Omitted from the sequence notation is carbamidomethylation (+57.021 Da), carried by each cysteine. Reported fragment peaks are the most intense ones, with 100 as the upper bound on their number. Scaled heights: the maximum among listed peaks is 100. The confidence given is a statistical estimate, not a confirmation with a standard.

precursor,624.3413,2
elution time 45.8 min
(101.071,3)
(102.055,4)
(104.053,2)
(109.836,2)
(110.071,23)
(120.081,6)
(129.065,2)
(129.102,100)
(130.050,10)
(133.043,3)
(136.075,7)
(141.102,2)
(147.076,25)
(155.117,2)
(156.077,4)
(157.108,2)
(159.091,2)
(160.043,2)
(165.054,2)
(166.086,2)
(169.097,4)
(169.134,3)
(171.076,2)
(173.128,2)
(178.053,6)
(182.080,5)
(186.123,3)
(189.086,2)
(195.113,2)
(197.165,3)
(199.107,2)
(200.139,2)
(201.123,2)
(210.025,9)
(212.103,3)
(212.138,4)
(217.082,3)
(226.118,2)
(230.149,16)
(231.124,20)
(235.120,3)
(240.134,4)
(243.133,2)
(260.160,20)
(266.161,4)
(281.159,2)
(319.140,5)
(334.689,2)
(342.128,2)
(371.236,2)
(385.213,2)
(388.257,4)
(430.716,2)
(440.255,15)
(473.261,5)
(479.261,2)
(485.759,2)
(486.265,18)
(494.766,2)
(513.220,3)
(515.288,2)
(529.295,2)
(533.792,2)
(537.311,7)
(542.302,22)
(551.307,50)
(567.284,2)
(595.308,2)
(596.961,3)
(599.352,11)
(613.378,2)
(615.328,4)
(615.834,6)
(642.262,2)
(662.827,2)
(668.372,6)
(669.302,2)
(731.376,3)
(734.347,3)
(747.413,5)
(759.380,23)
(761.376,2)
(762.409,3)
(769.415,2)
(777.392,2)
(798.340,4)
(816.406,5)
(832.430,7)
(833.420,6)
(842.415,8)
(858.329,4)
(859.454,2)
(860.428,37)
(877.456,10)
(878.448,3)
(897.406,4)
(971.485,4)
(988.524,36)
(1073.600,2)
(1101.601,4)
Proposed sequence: RLTDLCTKIQ
Assignment confidence: very high, 99%
Alternative assignments: none found
PTMs: only the fixed ones
Formula: C52H94N16O17S
Intensity explained: 49%
Bond coverage: 7 of 9
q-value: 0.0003
Protein match: LETM1 domain-containing protein 1 (LETMD1, Q6P1Q0)
Precursor neutral mass: 1246.668 Da
Residues whose order the peaks leave open: R1-T3
Matched peaks:
101.071 Imm-Q
129.065 y1-H2O
130.050 y1-NH3
133.043 Imm-C(cam)
147.076 y1
189.086 internal TD-CO
212.138 internal TK-H2O
217.082 internal TD
230.149 internal TK
243.133 y2-NH3
260.160 y2
371.236 b3
388.257 y3
430.716 b7(2+)
485.759 b8-H2O(2+)
486.265 b4
494.766 b8(2+)
542.302 b9-H2O(2+)
551.307 b9(2+)
599.352 b5
615.328 parent-H2O(2+)
615.834 parent-NH3(2+)
759.380 b6
762.409 y6
832.430 a7
842.415 b7-H2O
860.428 b7
877.456 y7
971.485 b8-NH3
988.524 b8
1101.601 b9

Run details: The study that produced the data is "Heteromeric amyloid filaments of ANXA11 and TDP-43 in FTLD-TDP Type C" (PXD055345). This sample is of Homo sapiens origin. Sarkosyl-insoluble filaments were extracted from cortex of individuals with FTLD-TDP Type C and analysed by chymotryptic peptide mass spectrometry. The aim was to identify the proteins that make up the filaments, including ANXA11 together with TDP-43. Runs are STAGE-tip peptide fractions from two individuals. The sample: material: prefrontal cortex, sarkosyl-insoluble filament extract; clinical group: FTLD-TDP type C; extract: sarkosyl-insoluble, chymotrypsin digest; fraction: 3. Protease: chymotrypsin. MS2 spectra: HCD, acquired on Q Exactive Plus.